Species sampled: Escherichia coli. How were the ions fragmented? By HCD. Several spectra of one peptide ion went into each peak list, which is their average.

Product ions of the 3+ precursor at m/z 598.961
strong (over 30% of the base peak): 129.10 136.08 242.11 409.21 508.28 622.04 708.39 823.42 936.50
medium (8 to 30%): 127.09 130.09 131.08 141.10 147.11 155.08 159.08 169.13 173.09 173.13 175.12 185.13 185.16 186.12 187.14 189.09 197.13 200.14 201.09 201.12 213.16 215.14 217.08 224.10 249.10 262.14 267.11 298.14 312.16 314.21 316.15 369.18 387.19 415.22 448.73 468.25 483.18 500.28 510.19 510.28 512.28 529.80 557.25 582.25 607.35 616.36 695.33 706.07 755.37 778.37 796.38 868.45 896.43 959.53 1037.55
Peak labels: y1 147.11 | y4 512.28 | y6 755.37 | y7 868.45 | b2 217.08 | b4 483.18 | b5 582.25 | b6 695.33 | b7 796.38 | y1-H2O 129.10 | y1-NH3 130.09 | b7-H2O 778.37 | a2 189.09
Likeliest peptide: [Carboxymethyl]-SAEHVLTMLNEHEVK
Reliability: 99%
PTMs: carboxymethylation on the N-terminus | Explained intensity: 21% | From protein: Glutamine synthetase (glnA, P0A9C5) | Residues: 2-16 | Taxon: Escherichia coli